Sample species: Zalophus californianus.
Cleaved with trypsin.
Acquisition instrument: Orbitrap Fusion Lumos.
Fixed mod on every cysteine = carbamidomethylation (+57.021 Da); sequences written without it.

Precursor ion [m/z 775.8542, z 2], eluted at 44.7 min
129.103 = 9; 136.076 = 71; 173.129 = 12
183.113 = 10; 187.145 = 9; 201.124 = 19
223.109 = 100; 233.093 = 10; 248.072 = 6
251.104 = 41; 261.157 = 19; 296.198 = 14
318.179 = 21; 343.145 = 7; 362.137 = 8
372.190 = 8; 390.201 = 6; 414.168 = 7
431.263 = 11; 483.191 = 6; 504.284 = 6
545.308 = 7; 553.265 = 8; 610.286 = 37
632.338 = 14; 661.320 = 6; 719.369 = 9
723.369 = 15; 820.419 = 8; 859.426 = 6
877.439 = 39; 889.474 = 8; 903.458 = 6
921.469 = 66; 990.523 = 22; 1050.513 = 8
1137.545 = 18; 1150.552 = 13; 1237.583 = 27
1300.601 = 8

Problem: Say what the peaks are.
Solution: y2 +NK (261.157); y3 +E (390.201); y4 +Y (553.265); y5 +G (610.286); y6 +I (723.369); y8 +PT (921.469); y9 +E (1050.513); y10 +S (1137.545); y11 +Y (1300.601); b2 +SY (251.104); b3 +Y (414.168); y1-H2O (129.103); y3-H2O (372.190); y8-H2O (903.458); b2-H2O (233.093); b4-H2O (483.191); a2 (223.109); internal PTIGYE (661.320); immonium Y (136.076)

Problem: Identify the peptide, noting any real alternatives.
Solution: SYYSEPTIGYENK (0.99)

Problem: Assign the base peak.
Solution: mz=223.109; ion=a2; description=the first 2 residues (SY), charge 1+, minus CO

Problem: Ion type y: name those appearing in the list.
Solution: y2, y3, y4, y5, y6, y8, y9, y10 and y11.

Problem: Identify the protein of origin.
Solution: Galectin-3-binding protein (LOC113939239, A0A6J2FLH2), residues 786 to 798.

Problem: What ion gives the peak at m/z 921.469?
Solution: The peak at m/z 921.469 is y8: the last 8 residues (PTIGYENK), charge 1+.